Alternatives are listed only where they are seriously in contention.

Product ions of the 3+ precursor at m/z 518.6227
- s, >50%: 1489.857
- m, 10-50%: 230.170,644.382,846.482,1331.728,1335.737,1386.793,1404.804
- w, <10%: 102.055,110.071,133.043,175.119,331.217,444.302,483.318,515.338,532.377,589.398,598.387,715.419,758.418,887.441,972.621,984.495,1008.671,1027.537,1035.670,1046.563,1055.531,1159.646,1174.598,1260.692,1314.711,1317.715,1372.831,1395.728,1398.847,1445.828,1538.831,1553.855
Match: [+229.1629]-TLAEAC[+57.0215]M[+15.9949]K[+229.1629]R
Estimated probability: 90%
Chemical formula: C59[13C]8H118N16[15N]2O19S2
Calculated monoisotopic mass: 1552.8471 Da
Backbone bonds with an ion: 7 of 8
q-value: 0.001
Order not fixed by the main ion series: C6-M7
Fragment ions: 230.17: cleaved tag, 644.38: b4, 846.48: y5-CH4SO, 1553.86: precursor, 515.34: b3, 175.12: y1, 1159.65: y8-CH4SO, 715.42: b5, 133.04: Imm-C(cam), 444.30: b2, 331.22: b1, 1046.56: y7-CH4SO, 102.06: Imm-E, 532.38: y2

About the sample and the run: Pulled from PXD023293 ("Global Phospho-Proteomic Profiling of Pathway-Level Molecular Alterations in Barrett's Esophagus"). Source species: Homo sapiens. Recorded for this sample: material: esophageal biopsy; multiplexed: Barrett's esophagus, paired adjacent normal and non-Barrett's control biopsies. The digesting enzyme was trypsin. Instrument: Q Exactive HF-X. Fragment peaks have been charge-reduced to 1+ wherever their charge could be determined.